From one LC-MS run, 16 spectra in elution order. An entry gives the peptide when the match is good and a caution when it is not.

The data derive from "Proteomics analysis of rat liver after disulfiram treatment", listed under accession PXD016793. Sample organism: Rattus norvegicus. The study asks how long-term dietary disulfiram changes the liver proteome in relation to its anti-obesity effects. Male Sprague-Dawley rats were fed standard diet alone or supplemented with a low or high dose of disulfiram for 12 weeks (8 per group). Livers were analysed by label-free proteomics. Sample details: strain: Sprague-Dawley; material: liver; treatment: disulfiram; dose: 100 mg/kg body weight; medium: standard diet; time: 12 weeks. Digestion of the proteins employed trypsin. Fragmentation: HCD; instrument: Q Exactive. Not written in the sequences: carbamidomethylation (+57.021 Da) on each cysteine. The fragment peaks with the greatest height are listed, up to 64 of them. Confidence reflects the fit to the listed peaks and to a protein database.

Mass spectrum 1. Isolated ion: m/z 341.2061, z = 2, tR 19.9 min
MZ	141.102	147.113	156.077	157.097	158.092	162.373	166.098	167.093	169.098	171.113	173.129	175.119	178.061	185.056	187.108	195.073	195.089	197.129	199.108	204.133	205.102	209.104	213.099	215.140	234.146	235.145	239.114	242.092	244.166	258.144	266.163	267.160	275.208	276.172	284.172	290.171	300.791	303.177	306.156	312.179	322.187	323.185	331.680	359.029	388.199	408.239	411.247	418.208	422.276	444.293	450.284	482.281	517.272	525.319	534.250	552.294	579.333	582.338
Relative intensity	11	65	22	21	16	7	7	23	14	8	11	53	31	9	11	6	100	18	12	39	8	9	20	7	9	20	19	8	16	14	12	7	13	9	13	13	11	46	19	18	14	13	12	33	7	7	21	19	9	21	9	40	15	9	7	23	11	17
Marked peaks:
147.113 y1
284.172 y2
525.319 y5
582.338 y6
157.097 b2
266.163 y2-H2O
408.239 y4-H2O
Top hit: VGVAAHK - 0.85
Mods: none
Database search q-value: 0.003
Organism: Rattus norvegicus

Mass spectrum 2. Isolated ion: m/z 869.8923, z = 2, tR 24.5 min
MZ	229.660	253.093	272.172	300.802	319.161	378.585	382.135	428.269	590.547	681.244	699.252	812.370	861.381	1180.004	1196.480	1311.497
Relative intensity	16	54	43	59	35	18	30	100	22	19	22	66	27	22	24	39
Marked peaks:
272.172 y2
428.269 y3
812.370 y15++
253.093 b2
382.135 b3
699.252 b6
1196.480 b12
1311.497 b13
681.244 b6-H2O
861.381 precursor-NH3++
Top hit: DHESTEGPGTGQDRPR - 0.90
Mods: none
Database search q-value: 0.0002
Organism: Rattus norvegicus

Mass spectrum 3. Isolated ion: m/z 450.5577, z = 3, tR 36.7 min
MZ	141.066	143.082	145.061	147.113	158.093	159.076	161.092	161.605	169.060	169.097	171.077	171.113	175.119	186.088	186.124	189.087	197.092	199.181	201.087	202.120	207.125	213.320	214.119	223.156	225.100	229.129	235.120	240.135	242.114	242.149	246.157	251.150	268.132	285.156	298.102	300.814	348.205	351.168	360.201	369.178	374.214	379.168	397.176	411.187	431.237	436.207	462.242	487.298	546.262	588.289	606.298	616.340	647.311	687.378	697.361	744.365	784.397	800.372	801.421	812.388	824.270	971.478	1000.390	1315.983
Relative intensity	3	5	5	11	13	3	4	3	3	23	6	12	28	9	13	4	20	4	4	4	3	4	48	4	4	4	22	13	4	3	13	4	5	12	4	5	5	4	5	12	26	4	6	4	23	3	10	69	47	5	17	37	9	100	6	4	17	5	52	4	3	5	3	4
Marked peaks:
175.119 y1
246.157 y2
360.201 y3
431.237 y4
546.262 y5
647.311 y6
744.365 y7
145.061 b2
242.114 b3
606.298 b6
158.093 y1-NH3
229.129 y2-NH3
588.289 b6-H2O
214.119 a3
348.205 internal PHI
Top hit: GSPHINPTDANAR - 0.99
Mods: none
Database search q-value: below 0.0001
Organism: Rattus norvegicus
Probably mixed in: VNAELQAR/2 at m/z 450.75, with b3 285.156, y3 374.214, y4 487.298, y5 616.340, y6 687.378, y7 801.421

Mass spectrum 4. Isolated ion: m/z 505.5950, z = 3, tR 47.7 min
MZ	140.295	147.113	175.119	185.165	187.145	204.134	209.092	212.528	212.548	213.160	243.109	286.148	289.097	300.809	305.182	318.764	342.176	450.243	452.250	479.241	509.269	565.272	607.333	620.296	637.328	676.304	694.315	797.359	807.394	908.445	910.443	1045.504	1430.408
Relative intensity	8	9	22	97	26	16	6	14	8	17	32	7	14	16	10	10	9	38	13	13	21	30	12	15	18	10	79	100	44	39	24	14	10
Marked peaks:
175.119 y1
450.243 y3
565.272 y4
694.315 y5
807.394 y6
908.445 y7
1045.504 y8
607.333 b5
286.148 y2-NH3
676.304 y5-H2O
342.176 internal NQV
Top hit: KNQVHTLEDFQR - 0.99
Mods: none
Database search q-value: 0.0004
Organism: Rattus norvegicus
Probably mixed in: VICQGFTGK/2 at m/z 505.26, with y1 147.113, y2 204.134, b2 213.160, y3 305.182, y4 452.250, y5 509.269, y6 637.328, y7 797.359, y8 910.443

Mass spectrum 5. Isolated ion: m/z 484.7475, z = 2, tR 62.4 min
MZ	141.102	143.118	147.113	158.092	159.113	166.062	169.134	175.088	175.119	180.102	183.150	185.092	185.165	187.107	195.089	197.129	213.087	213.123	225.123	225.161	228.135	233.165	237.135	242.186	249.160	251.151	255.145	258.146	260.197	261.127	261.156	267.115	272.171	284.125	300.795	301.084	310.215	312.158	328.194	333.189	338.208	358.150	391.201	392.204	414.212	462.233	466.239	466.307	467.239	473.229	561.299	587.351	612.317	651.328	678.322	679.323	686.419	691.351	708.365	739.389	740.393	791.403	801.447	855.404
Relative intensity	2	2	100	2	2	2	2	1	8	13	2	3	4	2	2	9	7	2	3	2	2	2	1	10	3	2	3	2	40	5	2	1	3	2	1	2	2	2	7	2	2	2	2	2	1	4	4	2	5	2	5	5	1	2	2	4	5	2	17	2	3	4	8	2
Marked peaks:
175.119 y1
333.189 y3
462.233 y4
561.299 y5
708.365 y6
855.404 y7
261.127 b2
158.092 y1-NH3
791.403 y7-CH4SO
197.129 b2-CH4SO
Top hit: IM[Oxidation]FVEASR - 0.90
Mods: oxidation on M2
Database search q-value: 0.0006

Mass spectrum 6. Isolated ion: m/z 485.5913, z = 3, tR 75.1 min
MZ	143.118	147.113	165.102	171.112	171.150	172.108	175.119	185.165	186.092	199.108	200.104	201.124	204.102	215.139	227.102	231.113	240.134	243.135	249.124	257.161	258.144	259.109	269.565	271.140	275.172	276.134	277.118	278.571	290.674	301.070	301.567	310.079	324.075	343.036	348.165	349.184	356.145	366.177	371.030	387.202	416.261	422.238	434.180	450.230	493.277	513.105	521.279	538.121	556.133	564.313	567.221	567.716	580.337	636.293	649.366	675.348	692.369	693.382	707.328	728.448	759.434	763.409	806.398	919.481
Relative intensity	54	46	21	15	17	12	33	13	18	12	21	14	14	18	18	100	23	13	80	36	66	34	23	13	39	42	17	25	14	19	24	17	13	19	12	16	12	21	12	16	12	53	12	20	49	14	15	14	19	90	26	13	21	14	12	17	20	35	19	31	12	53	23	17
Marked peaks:
175.119 y1
349.184 y3
450.230 y4
636.293 y6
707.328 y7
806.398 y8
919.481 y9
171.112 b2
649.366 b6
143.118 a2
Top hit: GIEVHIVADATSSR - 0.90
Mods: none
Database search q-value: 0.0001

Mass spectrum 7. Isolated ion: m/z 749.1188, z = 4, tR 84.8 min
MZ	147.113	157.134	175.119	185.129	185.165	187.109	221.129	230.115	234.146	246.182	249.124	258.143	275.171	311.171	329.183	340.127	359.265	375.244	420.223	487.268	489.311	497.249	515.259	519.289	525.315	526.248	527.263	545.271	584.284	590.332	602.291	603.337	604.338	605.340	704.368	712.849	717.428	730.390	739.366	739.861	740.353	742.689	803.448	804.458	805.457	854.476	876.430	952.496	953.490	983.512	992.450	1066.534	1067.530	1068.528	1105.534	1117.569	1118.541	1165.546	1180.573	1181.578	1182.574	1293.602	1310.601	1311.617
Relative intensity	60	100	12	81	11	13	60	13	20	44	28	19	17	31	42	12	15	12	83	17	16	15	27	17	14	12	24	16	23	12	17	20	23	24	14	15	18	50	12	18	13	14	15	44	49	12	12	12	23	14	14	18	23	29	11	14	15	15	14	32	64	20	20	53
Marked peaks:
147.113 y1
275.171 y2
525.315 y4
854.476 y7
983.512 y8
876.430 y15++
249.124 b2
992.450 b8
1105.534 b9
258.143 y2-NH3
221.129 a2
Top hit: TFEEKDIELHLESSSHQETLDHIQK - 0.90
Mods: none
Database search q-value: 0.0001

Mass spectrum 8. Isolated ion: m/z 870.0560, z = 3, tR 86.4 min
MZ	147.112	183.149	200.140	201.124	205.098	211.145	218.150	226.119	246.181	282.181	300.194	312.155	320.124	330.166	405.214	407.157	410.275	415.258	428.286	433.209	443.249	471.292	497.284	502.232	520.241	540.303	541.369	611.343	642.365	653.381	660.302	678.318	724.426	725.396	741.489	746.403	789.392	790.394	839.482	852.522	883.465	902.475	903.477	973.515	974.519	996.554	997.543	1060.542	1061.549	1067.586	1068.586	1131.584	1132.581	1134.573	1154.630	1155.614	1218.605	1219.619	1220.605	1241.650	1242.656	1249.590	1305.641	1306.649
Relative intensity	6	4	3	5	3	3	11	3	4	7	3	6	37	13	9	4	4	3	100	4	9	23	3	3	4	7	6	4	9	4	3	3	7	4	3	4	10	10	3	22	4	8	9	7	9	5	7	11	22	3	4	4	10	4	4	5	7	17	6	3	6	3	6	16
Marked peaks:
147.112 y1
218.150 y2
746.403 y7
883.465 y8
200.140 y2-H2O
201.124 y2-NH3
300.194 y3-NH3
Top hit: SEM[Oxidation]EMAHLYSLCDAAHAQTEVAK - 0.35 / SEMEM[Oxidation]AHLYSLCDAAHAQTEVAK - 0.25
Probably mixed in: FGDLSSASAIM[Oxidation]GNPQVK/2 at m/z 869.43, with b2 205.098, y2 246.181, b3 320.124, b4 433.209, y4 471.292, b5 520.241, y7 789.392, y8 902.475, y9 973.515, y10 1060.542, y11 1131.584, y13 1305.641

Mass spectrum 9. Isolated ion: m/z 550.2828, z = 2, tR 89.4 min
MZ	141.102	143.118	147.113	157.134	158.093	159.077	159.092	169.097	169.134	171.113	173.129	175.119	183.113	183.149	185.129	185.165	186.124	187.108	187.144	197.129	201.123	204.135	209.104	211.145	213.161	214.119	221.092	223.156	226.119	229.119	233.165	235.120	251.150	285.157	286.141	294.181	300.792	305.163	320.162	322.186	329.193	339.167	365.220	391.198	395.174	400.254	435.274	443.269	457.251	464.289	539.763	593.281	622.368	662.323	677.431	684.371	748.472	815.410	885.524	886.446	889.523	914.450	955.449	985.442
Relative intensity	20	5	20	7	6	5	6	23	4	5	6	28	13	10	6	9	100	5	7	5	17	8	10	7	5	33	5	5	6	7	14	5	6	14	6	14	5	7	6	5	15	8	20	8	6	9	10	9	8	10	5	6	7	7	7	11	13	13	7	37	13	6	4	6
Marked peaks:
147.113 y1
294.181 y2
365.220 y3
464.289 y4
684.371 y6
815.410 y7
886.446 y8
214.119 b2
285.157 b3
186.124 a2
320.162 internal GYV
391.198 internal GYVA
Top hit: NVAMGYVAFK - 0.99
Mods: none
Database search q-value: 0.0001
Organism: Rattus norvegicus

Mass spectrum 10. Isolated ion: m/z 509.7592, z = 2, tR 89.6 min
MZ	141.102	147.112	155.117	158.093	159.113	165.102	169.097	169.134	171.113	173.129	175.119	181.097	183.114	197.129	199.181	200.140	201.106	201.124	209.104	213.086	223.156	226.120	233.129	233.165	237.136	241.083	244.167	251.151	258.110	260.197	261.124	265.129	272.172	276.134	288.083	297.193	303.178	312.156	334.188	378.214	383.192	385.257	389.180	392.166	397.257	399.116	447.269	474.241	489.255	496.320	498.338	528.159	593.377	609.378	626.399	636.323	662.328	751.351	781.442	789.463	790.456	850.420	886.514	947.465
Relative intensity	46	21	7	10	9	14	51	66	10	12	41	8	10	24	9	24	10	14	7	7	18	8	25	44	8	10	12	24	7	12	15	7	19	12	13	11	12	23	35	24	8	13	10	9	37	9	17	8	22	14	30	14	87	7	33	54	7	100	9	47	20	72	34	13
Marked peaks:
175.119 y1
303.178 y3
489.255 y4
636.323 y5
751.351 y6
850.420 y7
947.465 y8
474.241 y8++
169.097 b2
383.192 b4
158.093 y1-NH3
141.102 a2
312.156 internal PVD
Top hit: APVDFWGAR - 0.99
Mods: none
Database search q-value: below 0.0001
Organism: Rattus norvegicus
Probably mixed in: MPYQILPR/2 at m/z 509.28, with y2 272.172, y3 385.257, b3 392.166, y4 498.338, y5 626.399, y6 789.463, y7 886.514

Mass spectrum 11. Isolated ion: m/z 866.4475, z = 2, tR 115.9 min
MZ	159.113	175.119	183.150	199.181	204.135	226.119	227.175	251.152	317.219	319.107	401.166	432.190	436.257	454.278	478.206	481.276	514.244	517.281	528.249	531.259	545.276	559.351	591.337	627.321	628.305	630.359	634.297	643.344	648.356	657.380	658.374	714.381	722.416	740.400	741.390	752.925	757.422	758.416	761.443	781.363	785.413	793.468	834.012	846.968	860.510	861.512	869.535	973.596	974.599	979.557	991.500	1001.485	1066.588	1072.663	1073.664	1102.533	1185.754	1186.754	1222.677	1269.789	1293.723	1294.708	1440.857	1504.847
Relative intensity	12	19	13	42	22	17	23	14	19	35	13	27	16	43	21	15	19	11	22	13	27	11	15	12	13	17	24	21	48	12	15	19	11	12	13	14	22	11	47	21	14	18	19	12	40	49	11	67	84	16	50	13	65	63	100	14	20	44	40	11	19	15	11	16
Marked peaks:
478.206 y4
634.297 y6
781.363 y7
991.500 y9
514.244 b5
183.150 a2
Top hit: LPTSDLNPIFGVGNCK - 0.90
Mods: only the fixed ones
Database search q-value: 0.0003
Organism: Rattus norvegicus
Probably mixed in: LLGNM[Oxidation]IVIVLGHHLGK/2 at m/z 865.51, with y2 204.135, b2 227.175, y3 317.219, y4 454.278, b5 545.276, y5 591.337, y6 648.356, b7 757.422, y7 761.443, y8 860.510, y9 973.596, y10 1072.663

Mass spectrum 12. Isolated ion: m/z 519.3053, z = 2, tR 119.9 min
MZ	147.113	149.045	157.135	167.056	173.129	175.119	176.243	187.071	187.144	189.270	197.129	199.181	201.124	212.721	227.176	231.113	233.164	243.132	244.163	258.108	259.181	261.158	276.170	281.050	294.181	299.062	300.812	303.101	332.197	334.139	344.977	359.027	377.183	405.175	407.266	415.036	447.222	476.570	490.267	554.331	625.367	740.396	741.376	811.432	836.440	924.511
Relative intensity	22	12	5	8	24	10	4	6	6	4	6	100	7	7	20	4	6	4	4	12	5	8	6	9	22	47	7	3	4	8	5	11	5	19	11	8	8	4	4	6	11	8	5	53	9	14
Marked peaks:
147.113 y1
294.181 y2
407.266 y3
554.331 y4
625.367 y5
740.396 y6
811.432 y7
924.511 y8
227.176 b2
276.170 y2-H2O
199.181 a2
187.071 internal AD
233.164 internal FL-CO
258.108 internal ADA
261.158 internal FL
332.197 internal AFL
334.139 internal DAF
405.175 internal ADAF
447.222 internal DAFL
Top hit: IIADAFLFK - 0.99
Mods: none
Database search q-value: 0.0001
Organism: Rattus norvegicus

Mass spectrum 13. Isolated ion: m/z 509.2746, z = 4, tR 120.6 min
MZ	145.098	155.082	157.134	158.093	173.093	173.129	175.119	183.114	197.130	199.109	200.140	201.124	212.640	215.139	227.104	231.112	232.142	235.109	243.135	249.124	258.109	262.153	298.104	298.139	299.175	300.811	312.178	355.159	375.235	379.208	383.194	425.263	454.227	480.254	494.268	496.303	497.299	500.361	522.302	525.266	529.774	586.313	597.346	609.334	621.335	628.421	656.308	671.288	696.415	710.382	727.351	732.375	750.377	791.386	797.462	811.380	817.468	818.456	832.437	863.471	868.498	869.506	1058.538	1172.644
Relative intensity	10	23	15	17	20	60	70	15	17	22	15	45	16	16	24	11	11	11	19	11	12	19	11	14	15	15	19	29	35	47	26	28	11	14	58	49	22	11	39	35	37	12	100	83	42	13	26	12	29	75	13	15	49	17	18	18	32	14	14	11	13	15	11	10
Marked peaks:
175.119 y1
232.142 y2
379.208 y3
621.335 y5
750.377 y6
863.471 y7
791.386 b7
1058.538 b10
529.774 b10++
586.313 b11++
158.093 y1-NH3
732.375 y6-H2O
480.254 internal TQIH
Top hit: HSTQIHSPVAIIELEFGR - 0.90
Mods: none
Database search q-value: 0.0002

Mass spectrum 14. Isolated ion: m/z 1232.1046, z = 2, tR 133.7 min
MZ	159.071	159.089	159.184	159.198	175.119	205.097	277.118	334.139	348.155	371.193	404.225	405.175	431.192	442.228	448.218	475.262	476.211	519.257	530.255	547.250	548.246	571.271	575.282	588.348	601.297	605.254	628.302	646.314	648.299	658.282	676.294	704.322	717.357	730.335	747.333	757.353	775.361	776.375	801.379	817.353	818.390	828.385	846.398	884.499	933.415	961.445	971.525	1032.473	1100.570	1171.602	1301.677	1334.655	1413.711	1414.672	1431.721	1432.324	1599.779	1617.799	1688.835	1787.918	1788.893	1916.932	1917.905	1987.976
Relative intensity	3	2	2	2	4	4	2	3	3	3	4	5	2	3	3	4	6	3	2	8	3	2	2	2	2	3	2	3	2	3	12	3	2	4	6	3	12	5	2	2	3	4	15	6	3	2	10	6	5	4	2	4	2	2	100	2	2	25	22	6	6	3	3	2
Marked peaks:
175.119 y1
404.225 y4
475.262 y5
588.348 y6
884.499 y9
971.525 y10
1100.570 y11
1171.602 y12
1334.655 y13
1431.721 y14
1617.799 y15
1688.835 y16
1787.918 y17
1916.932 y18
1987.976 y19
405.175 b4
476.211 b5
547.250 b6
676.294 b7
775.361 b8
846.398 b9
1032.473 b10
1413.711 y14-H2O
1599.779 y15-H2O
658.282 b7-H2O
757.353 b8-H2O
828.385 b9-H2O
448.218 a5
519.257 a6
648.299 a7
205.097 internal GF
277.118 internal FE
334.139 internal GFE
348.155 internal FEA
371.193 internal AAEV
Top hit: AGFEAAEVAWPYAESPQALASAAR - 0.99
Mods: none
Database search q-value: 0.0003
Organism: Rattus norvegicus

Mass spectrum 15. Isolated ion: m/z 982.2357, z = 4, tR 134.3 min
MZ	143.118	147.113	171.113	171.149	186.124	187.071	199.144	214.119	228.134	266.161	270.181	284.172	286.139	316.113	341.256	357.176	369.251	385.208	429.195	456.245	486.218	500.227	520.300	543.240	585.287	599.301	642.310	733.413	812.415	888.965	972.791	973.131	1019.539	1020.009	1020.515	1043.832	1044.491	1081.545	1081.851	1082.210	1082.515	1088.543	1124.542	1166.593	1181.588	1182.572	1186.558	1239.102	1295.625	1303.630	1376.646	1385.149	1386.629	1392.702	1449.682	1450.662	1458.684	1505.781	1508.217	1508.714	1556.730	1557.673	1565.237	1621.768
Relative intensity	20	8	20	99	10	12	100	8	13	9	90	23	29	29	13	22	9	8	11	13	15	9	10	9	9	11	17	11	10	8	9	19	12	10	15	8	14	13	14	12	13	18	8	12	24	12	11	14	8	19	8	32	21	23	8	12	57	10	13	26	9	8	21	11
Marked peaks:
147.113 y1
284.172 y2
520.300 y4
733.413 y7
1019.539 y10
1166.593 y11
1295.625 y12
1392.702 y13
1505.781 y14
888.965 y16++
1020.009 y18++
1088.543 y19++
1181.588 y21++
1239.102 y22++
1303.630 y23++
1385.149 y24++
1458.684 y25++
972.791 y25+++
1508.217 y26++
1565.237 y27++
1043.832 y27+++
1621.768 y28++
1081.545 y28+++
1124.542 y29+++
1186.558 y31+++
199.144 b2
270.181 b3
369.251 b4
266.161 y2-H2O
1376.646 y24-NH3++
1449.682 y25-H2O++
1556.730 y27-NH3++
171.149 a2
341.256 a4
143.118 internal VA-CO
171.113 internal VA
186.124 internal NV-CO
187.071 internal DA
214.119 internal NV
228.134 internal LN
286.139 internal AVD
316.113 internal DAE
357.176 internal ELN
385.208 internal VAVD
429.195 internal DAEL
456.245 internal ELNV
973.131 y25+++ M+1
1020.515 y18++ M+1
1508.714 y26++ M+1
Top hit: VVAVDAELNVFYEDSVHFDRDLPEFGTQGGVHVHK - 0.99
Mods: none
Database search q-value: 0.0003
Organism: Rattus norvegicus

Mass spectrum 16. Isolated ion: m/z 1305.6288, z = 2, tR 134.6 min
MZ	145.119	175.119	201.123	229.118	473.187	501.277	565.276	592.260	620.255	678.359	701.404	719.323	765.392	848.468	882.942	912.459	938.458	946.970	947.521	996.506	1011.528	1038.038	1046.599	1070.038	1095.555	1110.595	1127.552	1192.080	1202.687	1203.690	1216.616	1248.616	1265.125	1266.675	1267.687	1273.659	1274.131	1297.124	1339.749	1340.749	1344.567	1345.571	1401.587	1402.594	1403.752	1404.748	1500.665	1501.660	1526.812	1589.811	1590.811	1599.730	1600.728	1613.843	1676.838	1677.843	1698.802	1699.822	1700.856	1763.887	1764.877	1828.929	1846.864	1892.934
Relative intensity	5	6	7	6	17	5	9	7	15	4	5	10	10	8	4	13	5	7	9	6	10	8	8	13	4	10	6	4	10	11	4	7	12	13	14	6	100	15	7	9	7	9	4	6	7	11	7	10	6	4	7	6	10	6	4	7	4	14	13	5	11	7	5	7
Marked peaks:
175.119 y1
565.276 y5
678.359 y6
765.392 y7
912.459 y8
1011.528 y9
1110.595 y10
1266.675 y12
1403.752 y13
1589.811 y15
1676.838 y16
1763.887 y17
229.118 b2
473.187 b4
620.255 b5
719.323 b6
1344.567 b12
1401.587 b13
1500.665 b14
1599.730 b15
1698.802 b16
501.277 y5-CH4SO
1046.599 y10-CH4SO
1202.687 y12-CH4SO
1339.749 y13-CH4SO
201.123 a2
592.260 a5
1297.124 precursor-NH3++
1203.690 y12-CH4SO M+1
1267.687 y12 M+1
1340.749 y13-CH4SO M+1
1345.571 b12 M+1
1402.594 b13 M+1
1404.748 y13 M+1
1501.660 b14 M+1
1590.811 y15 M+1
1600.728 b15 M+1
1677.843 y16 M+1
Top hit: DIEDFVQSSGEHGVVVFSLGSM[Oxidation]VR - 0.99
Mods: oxidation on M22
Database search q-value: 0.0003